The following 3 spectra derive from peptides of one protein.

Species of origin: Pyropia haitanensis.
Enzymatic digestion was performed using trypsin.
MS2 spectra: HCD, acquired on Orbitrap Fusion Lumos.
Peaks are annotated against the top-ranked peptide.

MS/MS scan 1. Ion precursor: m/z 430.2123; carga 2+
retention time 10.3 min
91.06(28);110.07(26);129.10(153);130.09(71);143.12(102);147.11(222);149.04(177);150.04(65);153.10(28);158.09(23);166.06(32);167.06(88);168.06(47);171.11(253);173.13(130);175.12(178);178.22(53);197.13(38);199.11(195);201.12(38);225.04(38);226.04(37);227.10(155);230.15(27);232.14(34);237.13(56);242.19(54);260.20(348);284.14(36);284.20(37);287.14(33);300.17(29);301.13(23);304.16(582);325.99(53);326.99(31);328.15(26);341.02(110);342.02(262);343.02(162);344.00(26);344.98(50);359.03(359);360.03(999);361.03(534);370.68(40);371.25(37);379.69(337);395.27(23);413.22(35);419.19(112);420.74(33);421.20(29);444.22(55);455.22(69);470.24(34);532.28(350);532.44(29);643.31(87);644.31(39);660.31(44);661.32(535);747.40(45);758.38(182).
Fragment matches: 175.12 is y1 | 304.16 is y2 | 419.19 is y3 | 532.28 is y4 | 661.32 is y5 | 758.38 is y6 | 379.69 is y6(2+) | 199.11 is b2 | 328.15 is b3 | 158.09 is y1-NH3 | 287.14 is y2-NH3 | 643.31 is y5-H2O | 370.68 is y6-H2O(2+) | 171.11 is a2 | 421.20 is precursor-H2O(2+) | 455.22 is internal-PELD
Peptide: TPELDER, probability 0.99

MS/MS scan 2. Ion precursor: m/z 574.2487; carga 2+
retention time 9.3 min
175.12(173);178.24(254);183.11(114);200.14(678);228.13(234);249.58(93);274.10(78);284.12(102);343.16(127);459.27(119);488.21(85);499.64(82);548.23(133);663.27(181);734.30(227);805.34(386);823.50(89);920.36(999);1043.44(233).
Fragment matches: 175.12 is y1 | 548.23 is y4 | 663.27 is y5 | 734.30 is y6 | 805.34 is y7 | 920.36 is y8 | 228.13 is b2 | 343.16 is b3 | 200.14 is a2
Peptide: NLDAADDEER, probability 0.99

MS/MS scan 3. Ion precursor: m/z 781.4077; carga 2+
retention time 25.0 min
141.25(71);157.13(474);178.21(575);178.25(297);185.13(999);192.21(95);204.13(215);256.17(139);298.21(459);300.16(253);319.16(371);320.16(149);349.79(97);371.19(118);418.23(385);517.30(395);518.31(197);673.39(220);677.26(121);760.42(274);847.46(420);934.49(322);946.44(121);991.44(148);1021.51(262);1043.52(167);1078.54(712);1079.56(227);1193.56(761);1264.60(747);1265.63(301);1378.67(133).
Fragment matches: 204.13 is y2 | 319.16 is y3 | 418.23 is y4 | 517.30 is y5 | 673.39 is y7 | 760.42 is y8 | 847.46 is y9 | 934.49 is y10 | 1021.51 is y11 | 1078.54 is y12 | 1193.56 is y13 | 1264.60 is y14 | 185.13 is b2 | 298.21 is b3 | 946.44 is b11 | 157.13 is a2 | 256.17 is internal-ALA | 371.19 is internal-ALAD
Peptide: IALADGSSSSGVVVDGK, probability 0.99

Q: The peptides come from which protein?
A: Uncharacterized protein (I4F81_000713, A0ACC3BJF5, Pyropia yezoensis).

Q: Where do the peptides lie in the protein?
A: NLDAADDEER (194-203), TPELDER (308-314), IALADGSSSSGVVVDGK (328-344).

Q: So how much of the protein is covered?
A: 34 of its 441 residues (8%).